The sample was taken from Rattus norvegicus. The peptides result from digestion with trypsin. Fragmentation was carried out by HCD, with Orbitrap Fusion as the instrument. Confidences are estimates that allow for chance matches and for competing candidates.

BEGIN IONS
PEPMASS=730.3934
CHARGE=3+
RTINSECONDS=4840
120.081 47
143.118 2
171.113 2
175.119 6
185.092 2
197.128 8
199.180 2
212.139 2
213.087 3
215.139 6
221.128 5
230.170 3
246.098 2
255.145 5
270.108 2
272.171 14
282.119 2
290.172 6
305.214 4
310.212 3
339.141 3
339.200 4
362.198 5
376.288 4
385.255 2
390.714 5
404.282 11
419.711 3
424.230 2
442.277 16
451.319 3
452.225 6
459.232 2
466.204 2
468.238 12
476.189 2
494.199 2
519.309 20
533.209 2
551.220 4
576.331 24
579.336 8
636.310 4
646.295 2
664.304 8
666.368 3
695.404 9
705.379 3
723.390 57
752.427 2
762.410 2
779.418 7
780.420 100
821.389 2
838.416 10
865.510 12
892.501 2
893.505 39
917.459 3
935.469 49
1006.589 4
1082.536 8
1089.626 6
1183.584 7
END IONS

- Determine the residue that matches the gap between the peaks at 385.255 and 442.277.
  The gap amounts to 57.022; the matching residue is glycine (G) at residue mass 57.021.

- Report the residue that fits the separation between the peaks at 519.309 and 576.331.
  Gap: 57.022 | Match: glycine (G) | Residue mass: 57.021

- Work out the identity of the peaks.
  175.119 (y_1) | 272.171 (y_2) | 385.255 (y_3) | 442.277 (y_4) | 579.336 (y_5) | 290.172 (y_5^2+) | 666.368 (y_6) | 362.198 (y_7^2+) | 838.416 (y_8) | 419.711 (y_8^2+) | 935.469 (y_9) | 468.238 (y_9^2+) | 1082.536 (y_10) | 1183.584 (y_11) | 705.379 (y_13^2+) | 404.282 (b_1) | 519.309 (b_2) | 576.331 (b_3) | 780.420 (b_5) | 893.505 (b_6) | 1006.589 (b_7) | 255.145 (y_2-17) | 821.389 (y_8-17) | 917.459 (y_9-18) | 459.232 (y_9-18^2+) | 762.410 (b_5-18) | 1089.626 (b_8-18) | 376.288 (a_1) | 752.427 (a_5) | 865.510 (a_6) | 143.118 (int. GL-28) | 171.113 (int. GL) | 185.092 (int. PD-28) | 197.128 (int. LT-18) | 213.087 (int. PD) | 215.139 (int. LT) | 270.108 (int. PDG) | 282.119 (int. GSH) | 339.141 (int. GSHG) | 494.199 (int. PDGSH) | 551.220 (int. PDGSHG) | 120.081 (imm F) | 305.214 (tag ion)

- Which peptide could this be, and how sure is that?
  [+304.2071]-VDGFGLLTFPDGSHGLPR (prob. 99%)